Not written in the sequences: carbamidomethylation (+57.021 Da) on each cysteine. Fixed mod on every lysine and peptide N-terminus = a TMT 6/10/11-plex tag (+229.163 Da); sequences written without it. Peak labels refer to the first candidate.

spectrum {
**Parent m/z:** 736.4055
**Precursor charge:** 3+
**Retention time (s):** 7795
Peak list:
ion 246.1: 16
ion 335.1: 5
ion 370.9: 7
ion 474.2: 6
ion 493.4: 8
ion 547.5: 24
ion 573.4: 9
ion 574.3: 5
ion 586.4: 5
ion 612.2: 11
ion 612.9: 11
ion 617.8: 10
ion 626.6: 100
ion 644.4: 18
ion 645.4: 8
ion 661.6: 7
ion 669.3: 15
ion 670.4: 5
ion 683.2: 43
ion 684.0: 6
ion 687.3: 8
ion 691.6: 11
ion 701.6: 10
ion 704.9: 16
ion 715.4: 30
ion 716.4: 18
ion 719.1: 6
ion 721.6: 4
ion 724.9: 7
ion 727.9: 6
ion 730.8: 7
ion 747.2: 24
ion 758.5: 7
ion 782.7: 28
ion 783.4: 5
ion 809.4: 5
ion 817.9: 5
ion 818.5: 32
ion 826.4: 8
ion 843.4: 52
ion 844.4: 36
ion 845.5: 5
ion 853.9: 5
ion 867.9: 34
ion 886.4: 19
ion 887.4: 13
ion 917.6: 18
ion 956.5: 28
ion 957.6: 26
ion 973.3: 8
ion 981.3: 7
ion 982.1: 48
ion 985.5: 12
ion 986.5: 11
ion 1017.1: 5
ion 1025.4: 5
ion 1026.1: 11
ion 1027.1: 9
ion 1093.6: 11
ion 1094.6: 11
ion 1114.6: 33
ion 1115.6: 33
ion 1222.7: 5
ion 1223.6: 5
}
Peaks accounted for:
ion	m/z
y2 +AR	246.1
y4 +VE	474.2
y5 +V	573.4
y6 +A	644.4
y7 +A	715.4
y8 +Q	843.4
y9 +L	956.5
y10 +H	1093.6
y10 2+	547.5
y11 +E	1222.7
y11 2+	612.2
y12 2+ +V	661.6
b3 +ENL	586.4
b4 +T	687.3
b5 +A	758.5
b6 +Q	886.4
b7 +V	985.5
b7 2+	493.4
b8 +E	1114.6
b9 2+ +H	626.6
b10 2+ +L	683.2
b11 2+ +Q	747.2
b12 2+ +A	782.7
b13 2+ +A	817.9
b17 2+	1017.1
y8-NH3	826.4
b4-H2O	669.3
y16 2+ or b14 2+	867.9
y6 isotope	645.4
b4-H2O isotope	670.4
y8 isotope	844.4
b6 isotope	887.4
Potential peptides:
1) ENLTAQVEHLQAAVVEAR [0.99]
Mods: only the fixed ones
Calculated mass: 2206.1909 Da
Error: +1.7 ppm
Explained intensity: 63%
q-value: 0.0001
Precursor neutral mass: 2206.195 Da
Order not fixed by the main ion series: E1-L3, V15-E16

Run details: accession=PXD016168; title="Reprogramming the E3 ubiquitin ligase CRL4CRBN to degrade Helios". Sample origin: Homo sapiens. Sample details: run type: fraction series; strain: Jurkat; material: cells; health: T-cell acute lymphoblastic leukemia cell line; time: 4 hours; tmt channels: vehicle (DMSO) x3, ALV1 1 µM, ALV2 1 µM; fraction: 6. Digestion: trypsin. Instrument: Orbitrap Fusion Lumos, CID. Fragment m/z values are accurate only to about 0.5.